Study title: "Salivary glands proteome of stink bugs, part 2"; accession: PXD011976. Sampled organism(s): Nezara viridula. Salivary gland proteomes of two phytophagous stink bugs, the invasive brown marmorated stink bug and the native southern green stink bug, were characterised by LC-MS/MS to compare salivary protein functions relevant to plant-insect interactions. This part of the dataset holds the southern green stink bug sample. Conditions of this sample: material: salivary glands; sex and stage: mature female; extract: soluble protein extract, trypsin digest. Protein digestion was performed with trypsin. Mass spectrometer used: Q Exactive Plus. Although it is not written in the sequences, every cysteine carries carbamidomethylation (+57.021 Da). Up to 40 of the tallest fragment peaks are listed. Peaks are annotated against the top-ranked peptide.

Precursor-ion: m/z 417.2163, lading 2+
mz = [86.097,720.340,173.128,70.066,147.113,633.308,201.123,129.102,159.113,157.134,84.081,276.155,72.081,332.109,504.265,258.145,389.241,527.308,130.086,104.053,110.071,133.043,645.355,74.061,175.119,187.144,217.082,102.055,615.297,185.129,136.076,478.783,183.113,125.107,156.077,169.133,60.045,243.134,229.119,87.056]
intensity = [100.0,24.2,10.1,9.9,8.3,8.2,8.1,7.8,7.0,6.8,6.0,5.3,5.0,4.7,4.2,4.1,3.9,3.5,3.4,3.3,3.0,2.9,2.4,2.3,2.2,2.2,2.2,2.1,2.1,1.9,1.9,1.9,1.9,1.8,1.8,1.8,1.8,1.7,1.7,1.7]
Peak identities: 147.11 = y(1) +K | 276.16 = y(2) +E | 389.24 = y(3) +L | 504.27 = y(4) +D | 633.31 = y(5) +E | 720.34 = y(6) +S | 201.12 = b(2) +LS | 129.10 = y(1)-H2O | 130.09 = y(1)-NH3 | 258.15 = y(2)-H2O | 615.30 = y(5)-H2O | 183.11 = b(2)-H2O | 173.13 = a(2) | 217.08 = internal-SE | 229.12 = internal-DL | 243.13 = internal-LE | 332.11 = internal-SED | 60.05 = imm S | 84.08 = imm K-NH3 | 86.10 = imm L/I | 102.06 = imm E
Possible sequences:
#1 LSEDLEK | confident
Modified residues: none; Chemical formula: C35H60N8O15; Calculated mass: 832.4178 Da; Precursor mass error: +0.3 ppm; Matched intensity: 77%; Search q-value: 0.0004; Protein: Microtubule-associated protein futsch (NEZAVI_LOCUS12962, A0A9P0MW33); Measured neutral mass: 832.418 Da; Order not fixed by the main ion series: none